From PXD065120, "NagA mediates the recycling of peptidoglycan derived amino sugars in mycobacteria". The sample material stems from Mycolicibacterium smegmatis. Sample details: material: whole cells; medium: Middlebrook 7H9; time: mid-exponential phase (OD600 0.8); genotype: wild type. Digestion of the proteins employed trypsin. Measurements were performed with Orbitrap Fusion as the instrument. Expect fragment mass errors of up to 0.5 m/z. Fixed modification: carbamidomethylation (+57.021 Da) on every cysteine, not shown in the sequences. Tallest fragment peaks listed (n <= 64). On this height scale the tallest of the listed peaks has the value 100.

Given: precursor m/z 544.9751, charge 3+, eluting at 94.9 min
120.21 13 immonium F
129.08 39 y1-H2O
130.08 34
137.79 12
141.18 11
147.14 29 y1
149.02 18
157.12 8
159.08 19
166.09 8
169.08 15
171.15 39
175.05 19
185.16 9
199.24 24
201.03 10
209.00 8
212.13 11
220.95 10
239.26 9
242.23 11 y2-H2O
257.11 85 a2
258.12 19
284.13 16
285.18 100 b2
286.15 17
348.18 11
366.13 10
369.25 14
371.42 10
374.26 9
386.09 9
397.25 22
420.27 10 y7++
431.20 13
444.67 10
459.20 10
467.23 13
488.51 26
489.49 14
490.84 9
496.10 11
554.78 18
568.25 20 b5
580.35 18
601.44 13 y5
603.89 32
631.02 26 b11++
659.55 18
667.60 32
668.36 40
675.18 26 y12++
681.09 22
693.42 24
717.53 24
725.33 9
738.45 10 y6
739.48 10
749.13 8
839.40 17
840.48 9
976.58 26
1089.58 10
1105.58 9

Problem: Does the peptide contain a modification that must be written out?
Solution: Modifications to report: none.

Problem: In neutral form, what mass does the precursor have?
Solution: Take the m/z, subtract 1.00728, multiply what remains by 3, and you get 1631.903 Da.

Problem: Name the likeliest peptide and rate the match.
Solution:
- HFPADLLTHLDILK [near certain, 99%]